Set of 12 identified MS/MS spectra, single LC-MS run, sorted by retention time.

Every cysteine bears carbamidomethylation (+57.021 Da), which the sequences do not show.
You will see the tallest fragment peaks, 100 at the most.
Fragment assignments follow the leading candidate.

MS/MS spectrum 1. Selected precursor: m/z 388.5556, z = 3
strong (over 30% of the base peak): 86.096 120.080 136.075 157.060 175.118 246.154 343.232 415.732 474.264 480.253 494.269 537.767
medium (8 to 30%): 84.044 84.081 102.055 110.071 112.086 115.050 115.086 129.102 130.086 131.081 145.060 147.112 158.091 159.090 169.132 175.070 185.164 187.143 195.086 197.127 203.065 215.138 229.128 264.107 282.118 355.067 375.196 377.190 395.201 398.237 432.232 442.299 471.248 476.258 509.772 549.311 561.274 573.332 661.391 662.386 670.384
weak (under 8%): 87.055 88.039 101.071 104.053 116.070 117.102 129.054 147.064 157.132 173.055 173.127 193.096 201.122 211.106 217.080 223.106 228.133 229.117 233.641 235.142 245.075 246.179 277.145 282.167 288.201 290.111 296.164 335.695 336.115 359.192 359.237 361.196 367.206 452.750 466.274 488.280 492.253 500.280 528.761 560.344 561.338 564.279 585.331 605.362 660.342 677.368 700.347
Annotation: 175.12: y1+, 246.15: y2+, 375.20: y3+, 474.26: y4+, 573.33: y5+, 670.38: y6+, 335.70: y6++, 195.09: b2+, 282.12: b3+, 395.20: b4+, 494.27: b5+, 296.16: b6++, 158.09: y1-NH3+, 229.13: y2-NH3+, 264.11: b3-H2O+, 377.19: b4-H2O+, 476.26: b5-H2O+, 367.21: a4+, 466.27: a5+, 84.04: immonium E-H2O, 86.10: immonium L/I, 102.06: immonium E, 110.07: immonium H, 112.09: immonium R-NH3
Possible identities:
#1 GHSIVPVVEAR (very high)

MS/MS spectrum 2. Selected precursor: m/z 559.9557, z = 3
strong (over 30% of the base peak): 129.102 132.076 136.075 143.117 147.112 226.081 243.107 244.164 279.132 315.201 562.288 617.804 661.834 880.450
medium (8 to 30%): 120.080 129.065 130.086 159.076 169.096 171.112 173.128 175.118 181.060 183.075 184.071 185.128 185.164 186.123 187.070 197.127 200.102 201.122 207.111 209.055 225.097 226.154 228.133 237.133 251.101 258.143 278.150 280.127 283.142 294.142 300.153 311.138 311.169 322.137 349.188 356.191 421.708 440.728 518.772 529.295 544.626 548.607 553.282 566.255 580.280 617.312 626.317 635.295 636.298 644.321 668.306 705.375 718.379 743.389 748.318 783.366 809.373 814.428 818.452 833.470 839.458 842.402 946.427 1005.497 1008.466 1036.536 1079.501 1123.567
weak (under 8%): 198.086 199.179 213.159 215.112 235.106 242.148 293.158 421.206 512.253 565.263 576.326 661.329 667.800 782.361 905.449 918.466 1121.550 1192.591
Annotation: 147.11: y1+, 244.16: y2+, 315.20: y3+, 529.30: y5+, 644.32: y6+, 743.39: y7+, 880.45: y8+, 440.73: y8++, 1036.54: y10+, 518.77: y10++, 1123.57: y11+, 562.29: y11++, 626.32: y12++, 661.83: y13++, 718.38: y14++, 243.11: b2+, 356.19: b3+, 129.10: y1-H2O+, 130.09: y1-NH3+, 226.15: y2-H2O+, 553.28: y11-H2O++, 617.31: y12-H2O++, 617.80: y12-NH3++, 225.10: b2-H2O+, 226.08: b2-NH3+, 215.11: a2+
Possible identities:
#1 NQIAQSGVHVDVDAPK (very high)

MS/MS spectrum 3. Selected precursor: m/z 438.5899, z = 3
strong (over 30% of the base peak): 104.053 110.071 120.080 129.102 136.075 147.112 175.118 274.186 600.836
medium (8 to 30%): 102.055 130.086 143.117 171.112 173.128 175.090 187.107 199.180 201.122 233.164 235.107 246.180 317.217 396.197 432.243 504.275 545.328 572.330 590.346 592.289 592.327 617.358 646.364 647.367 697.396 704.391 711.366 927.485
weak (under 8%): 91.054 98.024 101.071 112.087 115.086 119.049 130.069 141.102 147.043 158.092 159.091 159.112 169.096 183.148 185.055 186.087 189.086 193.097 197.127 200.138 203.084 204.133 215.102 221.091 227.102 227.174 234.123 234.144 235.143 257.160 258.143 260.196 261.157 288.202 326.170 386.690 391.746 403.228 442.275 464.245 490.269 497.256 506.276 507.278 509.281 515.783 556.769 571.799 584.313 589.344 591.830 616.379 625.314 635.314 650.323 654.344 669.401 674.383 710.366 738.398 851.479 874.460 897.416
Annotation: 175.12: y1+, 274.19: y2+, 403.23: y3+, 504.28: y4+, 617.36: y5+, 874.46: y7+, 515.78: y8++, 572.33: y9++, 600.84: y10++, 171.11: b2+, 697.40: b6+, 158.09: y1-NH3+, 257.16: y2-NH3+, 591.83: y10-H2O++, 592.33: y10-NH3++, 143.12: a2+, 669.40: a6+, 101.07: immonium Q, 102.06: immonium E, 112.09: immonium R-NH3
Possible identities:
#1 LGLREQLTEVR (very high)

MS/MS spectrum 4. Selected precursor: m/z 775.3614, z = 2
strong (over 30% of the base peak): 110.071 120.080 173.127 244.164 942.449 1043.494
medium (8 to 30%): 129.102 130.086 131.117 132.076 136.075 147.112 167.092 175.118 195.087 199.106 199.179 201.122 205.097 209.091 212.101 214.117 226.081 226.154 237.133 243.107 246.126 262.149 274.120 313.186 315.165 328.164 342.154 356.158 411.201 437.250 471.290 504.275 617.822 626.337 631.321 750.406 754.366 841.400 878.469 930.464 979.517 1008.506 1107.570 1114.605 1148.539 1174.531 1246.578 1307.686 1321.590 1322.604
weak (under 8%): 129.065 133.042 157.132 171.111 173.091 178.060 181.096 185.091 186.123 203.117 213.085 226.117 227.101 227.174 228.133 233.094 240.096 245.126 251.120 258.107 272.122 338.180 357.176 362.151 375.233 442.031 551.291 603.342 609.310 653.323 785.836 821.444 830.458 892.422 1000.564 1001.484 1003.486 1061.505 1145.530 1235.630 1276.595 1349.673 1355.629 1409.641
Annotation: 147.11: y1+, 471.29: y4+, 631.32: y5+, 930.46: y8+, 1061.51: y9+, 1148.54: y10+, 1276.60: y11+, 274.12: b2+, 129.10: y1-H2O+, 130.09: y1-NH3+, 1043.49: y9-H2O+, 246.13: a2+, 133.04: immonium C(cam)
Possible identities:
#1 LCQSMGELCPNLK (high)
Probable second peptide in the scan: TVVHNAVTSLGLDPK (2+), giving 201.12: b2+, 244.16: y2+, 437.25: b4+, 551.29: b5+, 830.46: y8+, 1000.56: y10+, 1114.61: y11+, 1307.69: b13+

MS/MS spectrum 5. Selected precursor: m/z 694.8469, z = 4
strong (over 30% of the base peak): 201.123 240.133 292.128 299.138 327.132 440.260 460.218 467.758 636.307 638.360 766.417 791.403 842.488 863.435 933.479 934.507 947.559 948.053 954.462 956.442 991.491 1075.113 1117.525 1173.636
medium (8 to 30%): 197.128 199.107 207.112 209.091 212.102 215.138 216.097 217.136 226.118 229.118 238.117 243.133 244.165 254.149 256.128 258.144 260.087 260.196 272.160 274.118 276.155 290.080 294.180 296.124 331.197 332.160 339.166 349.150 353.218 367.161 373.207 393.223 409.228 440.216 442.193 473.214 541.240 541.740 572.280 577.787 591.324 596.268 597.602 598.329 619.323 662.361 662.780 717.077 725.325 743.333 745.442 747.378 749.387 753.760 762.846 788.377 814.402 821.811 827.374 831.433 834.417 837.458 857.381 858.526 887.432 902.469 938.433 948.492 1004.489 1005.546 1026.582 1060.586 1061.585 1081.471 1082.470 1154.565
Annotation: 440.26: y4+, 638.36: y6+, 766.42: y8+, 837.46: y9+, 934.51: y10+, 467.76: y10++, 1005.55: y11+, 1173.64: y13+, 596.27: b6+, 743.33: b7+, 857.38: b8+, 956.44: b9+, 749.39: y8-NH3+, 209.09: b2-H2O+, 296.12: b3-H2O+, 367.16: b4-H2O+, 725.33: b7-H2O+, 938.43: b9-H2O+, 199.11: a2+, 226.12: int AGP, 238.12: int PSA-H2O, 240.13: int PAA, 256.13: int PSA, 332.16: int PAY, 460.22: int PAYQ, 473.21: int PNFN, 572.28: int PNFNV
Possible identities:
#1 EPSAPNFNVPAYQSTPAAPAAGPTPAPR (high)
Probable second peptide in the scan: FSYQNLNEAFR (2+), giving 393.22: y3+, 636.31: y5+, 863.44: y7+, 991.49: y8+

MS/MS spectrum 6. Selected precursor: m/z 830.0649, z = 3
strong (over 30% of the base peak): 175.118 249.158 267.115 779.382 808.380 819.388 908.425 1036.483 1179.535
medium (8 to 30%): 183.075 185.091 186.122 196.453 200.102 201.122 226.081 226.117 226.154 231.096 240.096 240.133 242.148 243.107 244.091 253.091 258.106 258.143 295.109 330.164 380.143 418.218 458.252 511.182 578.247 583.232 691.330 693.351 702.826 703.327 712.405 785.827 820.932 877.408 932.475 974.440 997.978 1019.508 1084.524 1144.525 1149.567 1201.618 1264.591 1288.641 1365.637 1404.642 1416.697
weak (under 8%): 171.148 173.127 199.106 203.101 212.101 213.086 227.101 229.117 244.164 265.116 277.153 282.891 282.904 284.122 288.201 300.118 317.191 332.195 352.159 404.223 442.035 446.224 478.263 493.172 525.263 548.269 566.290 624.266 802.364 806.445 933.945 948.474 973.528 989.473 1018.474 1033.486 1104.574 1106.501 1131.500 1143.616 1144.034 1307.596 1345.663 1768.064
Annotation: 175.12: y1+, 418.22: y3+, 578.25: y4+, 691.33: y5+, 819.39: y6+, 932.48: y7+, 1019.51: y8+, 1179.54: y9+, 1307.60: y10+, 1404.64: y11+, 702.83: y11++, 1106.50: y19++, 277.15: b2+, 1084.52: b10+, 802.36: y6-NH3+, 249.16: a2+, 284.12: int PAD, 300.12: int PDS, 525.26: int PKPDS, 583.23: int PDSPAD, 703.33: y11++ M+1
Possible identities:
#1 YIPKPDSPADPQCSIQLCGWR (very high)

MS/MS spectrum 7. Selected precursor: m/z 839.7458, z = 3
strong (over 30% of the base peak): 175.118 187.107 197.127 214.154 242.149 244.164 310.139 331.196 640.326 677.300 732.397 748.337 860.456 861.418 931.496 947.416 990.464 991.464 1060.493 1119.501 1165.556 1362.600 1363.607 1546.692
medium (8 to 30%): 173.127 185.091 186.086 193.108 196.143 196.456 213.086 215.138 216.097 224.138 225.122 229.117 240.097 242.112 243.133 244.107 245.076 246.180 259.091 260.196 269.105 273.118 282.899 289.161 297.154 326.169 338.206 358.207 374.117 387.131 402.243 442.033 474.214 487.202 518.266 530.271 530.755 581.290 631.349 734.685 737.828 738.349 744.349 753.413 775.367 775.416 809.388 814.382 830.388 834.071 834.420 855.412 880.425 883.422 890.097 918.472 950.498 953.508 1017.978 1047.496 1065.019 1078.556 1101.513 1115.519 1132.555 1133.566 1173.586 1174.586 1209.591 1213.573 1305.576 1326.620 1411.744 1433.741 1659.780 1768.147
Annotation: 244.16: y2+, 331.20: y3+, 581.29: y5+, 775.37: y7+, 947.42: y9+, 474.21: y9++, 1060.49: y10+, 530.76: y10++, 1173.59: y11+, 1546.69: y14+, 1659.78: y15+, 830.39: y15++, 242.15: b2+, 224.14: b2-H2O+, 225.12: b2-NH3+, 338.21: b3-NH3+, 953.51: b8-H2O+, 1326.62: b11-H2O+, 214.15: a2+, 834.07: parent-NH3+++, 374.12: int DEE, 487.20: int IDEE, 1174.59: y11+ M+1
Possible identities:
#1 QIIEQM(+15.99)VIDEELLGDGHSYSPK (high)

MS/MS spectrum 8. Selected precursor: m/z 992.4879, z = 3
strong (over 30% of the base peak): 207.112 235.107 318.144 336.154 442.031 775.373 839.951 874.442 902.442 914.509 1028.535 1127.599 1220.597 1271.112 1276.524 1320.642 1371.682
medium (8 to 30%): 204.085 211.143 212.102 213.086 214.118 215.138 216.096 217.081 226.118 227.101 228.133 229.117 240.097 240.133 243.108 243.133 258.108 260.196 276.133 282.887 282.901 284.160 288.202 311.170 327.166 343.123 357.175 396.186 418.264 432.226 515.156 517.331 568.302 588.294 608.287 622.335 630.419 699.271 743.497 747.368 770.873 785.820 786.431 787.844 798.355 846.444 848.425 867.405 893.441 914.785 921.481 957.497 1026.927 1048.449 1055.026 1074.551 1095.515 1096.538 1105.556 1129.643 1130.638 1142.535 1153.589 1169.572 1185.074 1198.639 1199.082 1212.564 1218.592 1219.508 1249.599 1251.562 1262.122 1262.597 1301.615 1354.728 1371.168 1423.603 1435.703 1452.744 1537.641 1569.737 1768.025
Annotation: 914.51: y7+, 839.95: y13++, 1055.03: y16++, 1105.56: y17++, 1220.60: y19++, 1271.11: y20++, 1320.64: y21++, 1371.17: y22++, 235.11: b2+, 336.15: b3+, 867.41: b8+, 1096.54: y17-H2O++, 1262.12: y20-H2O++, 1262.60: y20-NH3++, 318.14: b3-H2O+, 207.11: a2+, 1371.68: y22++ M+1
Possible identities:
#1 YATVTTETEWDRLTQEHPWLLTER (high)

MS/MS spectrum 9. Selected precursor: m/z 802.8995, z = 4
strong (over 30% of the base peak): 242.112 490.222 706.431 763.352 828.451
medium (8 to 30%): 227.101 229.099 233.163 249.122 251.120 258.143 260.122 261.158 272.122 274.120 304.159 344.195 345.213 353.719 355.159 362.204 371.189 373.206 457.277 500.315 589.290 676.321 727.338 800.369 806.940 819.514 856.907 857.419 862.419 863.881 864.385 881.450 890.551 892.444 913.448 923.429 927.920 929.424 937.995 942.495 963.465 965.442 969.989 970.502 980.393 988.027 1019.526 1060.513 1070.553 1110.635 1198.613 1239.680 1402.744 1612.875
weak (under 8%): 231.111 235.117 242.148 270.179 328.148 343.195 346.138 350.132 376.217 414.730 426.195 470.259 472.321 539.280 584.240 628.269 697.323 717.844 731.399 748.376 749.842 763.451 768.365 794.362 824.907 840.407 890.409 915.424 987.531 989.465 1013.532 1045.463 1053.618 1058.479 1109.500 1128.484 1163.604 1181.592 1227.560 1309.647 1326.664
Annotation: 304.16: y2+, 490.22: y4+, 589.29: y5+, 676.32: y6+, 763.35: y7+, 862.42: y8+, 963.47: y9+, 261.16: b2+, 362.20: b3+, 989.47: b8+, 344.20: b3-H2O+, 457.28: b4-H2O+, 233.16: a2+, 355.16: int PEQ, 373.21: int VSSV, 584.24: int PAHDY, 628.27: int PEQCL, 697.32: int PAHDYL, 727.34: int PEQCLV
Possible identities:
#1 IFTLPEQCLVYPAHDYLGQTVSSVGEER (high)

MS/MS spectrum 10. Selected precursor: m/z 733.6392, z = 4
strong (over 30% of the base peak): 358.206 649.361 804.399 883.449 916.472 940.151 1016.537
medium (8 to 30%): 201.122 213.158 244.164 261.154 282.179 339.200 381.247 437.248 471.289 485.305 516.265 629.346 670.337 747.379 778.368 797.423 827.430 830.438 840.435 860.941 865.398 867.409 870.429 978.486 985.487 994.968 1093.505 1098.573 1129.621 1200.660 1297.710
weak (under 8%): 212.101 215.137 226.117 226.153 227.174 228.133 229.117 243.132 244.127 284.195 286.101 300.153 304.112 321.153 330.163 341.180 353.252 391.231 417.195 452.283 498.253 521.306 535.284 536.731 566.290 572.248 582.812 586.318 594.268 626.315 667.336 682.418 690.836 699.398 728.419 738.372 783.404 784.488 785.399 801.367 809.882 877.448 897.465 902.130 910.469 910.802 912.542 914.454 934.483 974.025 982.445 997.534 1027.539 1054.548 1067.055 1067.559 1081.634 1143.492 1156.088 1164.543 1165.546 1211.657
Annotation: 437.25: y3+, 566.29: y4+, 667.34: y5+, 738.37: y6+, 867.41: y7+, 982.45: y8+, 626.32: y10++, 690.84: y11++, 747.38: y12++, 804.40: y13++, 860.94: y14++, 974.03: y16++, 1067.06: y18++, 797.42: y20+++, 840.44: y21+++, 883.45: y22+++, 916.47: y23+++, 940.15: y24+++, 284.20: b3+, 985.49: b9+, 1098.57: b10+, 1211.66: b11+, 321.15: y2-NH3+, 300.15: int AVE, 330.16: int TEV, 1067.56: y18++ M+1
Possible identities:
#1 LAVEETRGELLLNLERLDEATEVYR (very high)

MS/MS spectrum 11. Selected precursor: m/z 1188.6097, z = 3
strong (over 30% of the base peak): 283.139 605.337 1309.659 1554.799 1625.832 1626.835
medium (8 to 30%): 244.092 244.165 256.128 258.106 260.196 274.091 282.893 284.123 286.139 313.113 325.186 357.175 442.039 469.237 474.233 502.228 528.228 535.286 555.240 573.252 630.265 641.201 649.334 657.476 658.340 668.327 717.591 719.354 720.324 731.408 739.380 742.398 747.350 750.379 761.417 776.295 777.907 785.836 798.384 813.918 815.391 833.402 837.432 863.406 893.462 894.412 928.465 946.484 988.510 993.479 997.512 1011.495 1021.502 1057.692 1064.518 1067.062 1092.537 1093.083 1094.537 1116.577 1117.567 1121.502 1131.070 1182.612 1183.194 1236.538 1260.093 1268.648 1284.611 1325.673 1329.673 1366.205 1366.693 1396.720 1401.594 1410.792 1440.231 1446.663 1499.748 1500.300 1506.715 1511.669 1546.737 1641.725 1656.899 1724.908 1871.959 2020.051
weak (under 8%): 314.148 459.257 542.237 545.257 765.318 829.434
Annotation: 605.34: y5+, 742.40: y6+, 829.43: y7+, 1116.58: y10+, 1554.80: y15+, 777.91: y15++, 1625.83: y16+, 1724.91: y17+, 1871.96: y18+, 1309.66: y25++, 1366.21: y26++, 573.25: b6+, 833.40: b8+, 946.48: b9+, 1131.07: y21-NH3++, 313.11: b4-H2O+, 555.24: b6-H2O+, 668.33: b7-H2O+, 815.39: b8-H2O+, 928.47: b9-H2O+, 1268.65: b13-H2O+, 1396.72: b14-H2O+, 545.26: a6+, 1182.61: parent-H2O+++, 283.14: int APGG, 325.19: int VAPG, 469.24: int PSGVQ, 1626.84: y16+ M+1
Possible identities:
#1 GDGTELLFIPSGVQMFFVAPGGQVSSLSHPGYLR (high)

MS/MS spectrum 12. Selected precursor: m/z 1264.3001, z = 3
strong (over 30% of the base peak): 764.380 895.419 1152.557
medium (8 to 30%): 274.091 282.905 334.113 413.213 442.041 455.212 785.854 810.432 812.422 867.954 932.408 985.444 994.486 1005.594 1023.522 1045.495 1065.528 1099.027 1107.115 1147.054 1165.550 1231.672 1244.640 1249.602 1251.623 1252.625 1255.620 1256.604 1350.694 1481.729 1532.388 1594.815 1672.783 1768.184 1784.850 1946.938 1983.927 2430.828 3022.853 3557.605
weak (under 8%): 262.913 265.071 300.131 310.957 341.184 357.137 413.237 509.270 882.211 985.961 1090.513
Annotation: 764.38: y6+, 895.42: y7+, 994.49: y8+, 1065.53: y9+, 1251.62: y11+, 1350.69: y12+, 1481.73: y13+, 1594.82: y14+, 812.42: b7+, 1023.52: b9+, 1152.56: b10+, 1249.60: b11+, 1784.85: b16+, 1099.03: b20++, 1090.51: b20-NH3++, 1147.05: b21-NH3++, 300.13: int NAN, 357.14: int PGSD, 413.21: int INAN, 455.21: int PELD, 1252.63: y11+ M+1
Possible identities:
#1 VVLNDRDPNEPGSDYINANIIMVVSAVMPELDYK (high)

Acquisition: Sample source (organism): Sparus aurata. Sample conditions: material: skin mucus; treatment: hypoxia. For digestion, trypsin was used. The measurements were made on Q Exactive.